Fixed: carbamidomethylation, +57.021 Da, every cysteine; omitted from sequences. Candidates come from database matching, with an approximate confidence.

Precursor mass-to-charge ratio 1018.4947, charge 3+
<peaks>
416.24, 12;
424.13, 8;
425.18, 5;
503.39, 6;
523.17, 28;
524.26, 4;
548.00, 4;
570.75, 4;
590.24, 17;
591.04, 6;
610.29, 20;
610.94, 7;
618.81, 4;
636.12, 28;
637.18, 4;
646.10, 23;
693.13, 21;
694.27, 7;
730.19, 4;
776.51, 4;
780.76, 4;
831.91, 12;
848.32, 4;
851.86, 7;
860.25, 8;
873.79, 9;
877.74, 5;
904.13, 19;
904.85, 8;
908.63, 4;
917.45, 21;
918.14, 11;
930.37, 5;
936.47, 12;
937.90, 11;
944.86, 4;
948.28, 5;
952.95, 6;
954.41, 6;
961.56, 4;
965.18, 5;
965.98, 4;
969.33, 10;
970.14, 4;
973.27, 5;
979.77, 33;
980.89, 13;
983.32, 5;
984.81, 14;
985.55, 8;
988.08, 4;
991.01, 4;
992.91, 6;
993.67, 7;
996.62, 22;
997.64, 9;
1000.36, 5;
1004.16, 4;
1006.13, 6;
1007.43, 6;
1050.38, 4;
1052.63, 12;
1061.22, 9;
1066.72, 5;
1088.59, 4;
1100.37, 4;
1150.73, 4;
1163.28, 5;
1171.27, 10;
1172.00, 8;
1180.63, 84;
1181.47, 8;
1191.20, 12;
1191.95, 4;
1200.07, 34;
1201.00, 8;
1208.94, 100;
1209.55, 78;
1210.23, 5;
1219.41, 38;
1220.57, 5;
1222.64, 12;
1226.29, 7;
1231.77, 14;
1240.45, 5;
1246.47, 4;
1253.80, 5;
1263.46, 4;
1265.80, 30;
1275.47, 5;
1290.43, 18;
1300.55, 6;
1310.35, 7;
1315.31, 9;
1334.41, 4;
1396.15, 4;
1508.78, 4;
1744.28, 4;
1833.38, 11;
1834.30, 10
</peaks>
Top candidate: [Carbamyl]-AAPAAVLGPSALGQSGPGSMAPWCSVSSGPSR (80%)
Measured neutral mass: 3052.462 Da
Fragment assignments: y4 at 416.24, y5 at 503.39, y6 at 590.24, y11++ at 610.29, y12++ at 646.10, y8 at 776.51, y16++ at 831.91, y17++ at 860.25, y18++ at 904.13, b21++ at 918.14, y9 at 936.47, y20++ at 996.62, y22++ at 1088.59, y24++ at 1180.63, y25-H2O++ at 1200.07, y25++ at 1208.94, y11 at 1219.41, y11 isotope at 1220.57, y26++ at 1265.80, y12 at 1290.43, y27++ at 1315.31, y14 at 1508.78

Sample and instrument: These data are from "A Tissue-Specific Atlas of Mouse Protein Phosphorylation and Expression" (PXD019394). The sample was taken from Mus musculus. Sample details: run type: fraction series; material: testis; extract: phosphopeptides, SCX-IMAC enrichment; fraction: 2. The peptides come from proteins digested with trypsin. Fragment spectra were generated by CID and measured on LTQ Orbitrap. MS2 resolution: low (0.5 m/z tolerance).